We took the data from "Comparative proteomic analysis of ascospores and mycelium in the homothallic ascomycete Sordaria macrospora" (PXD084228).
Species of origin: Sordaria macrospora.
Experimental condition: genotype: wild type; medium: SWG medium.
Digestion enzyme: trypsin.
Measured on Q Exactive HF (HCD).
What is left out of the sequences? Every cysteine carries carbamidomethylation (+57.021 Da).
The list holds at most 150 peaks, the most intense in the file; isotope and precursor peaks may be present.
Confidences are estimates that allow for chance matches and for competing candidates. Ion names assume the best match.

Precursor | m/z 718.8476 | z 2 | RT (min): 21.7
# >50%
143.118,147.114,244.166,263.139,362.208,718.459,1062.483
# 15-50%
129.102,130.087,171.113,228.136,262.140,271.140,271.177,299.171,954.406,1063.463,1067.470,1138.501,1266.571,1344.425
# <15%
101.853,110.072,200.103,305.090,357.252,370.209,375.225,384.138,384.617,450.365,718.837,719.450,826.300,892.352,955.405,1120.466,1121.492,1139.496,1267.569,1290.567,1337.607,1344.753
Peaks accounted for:
147.114  y1 +K
262.140  y2 +D
375.225  y3 +I
954.406  y8
1067.470  y9 +I
1138.501  y10 +A
1266.571  y12 +GA
1337.607  y13 +A
171.113  b2 +VA
228.136  b3 +G
299.171  b4 +A
370.209  b5 +A
1062.483  b11
1290.567  b13 +ID
129.102  y1-H2O
130.087  y1-NH3
1121.492  y10-NH3
143.118  a2
271.177  a4
200.103  int. AGA
271.140  int. AGAA
110.072  immonium H
955.405  y8 M+1
1139.496  y10 M+1
1267.569  y12 M+1
First choice: VAGAAISSHMDIDK with a sodium ion in place of a proton (+21.982 Da); the site is not settled - highly likely, 90%
Protein: Aldehyde dehydrogenase (SMACR_08869, A0A8S8ZEQ2)
Position in protein: 225-238
Protein's organism: Sordaria macrospora
Measured neutral mass: 1435.681 Da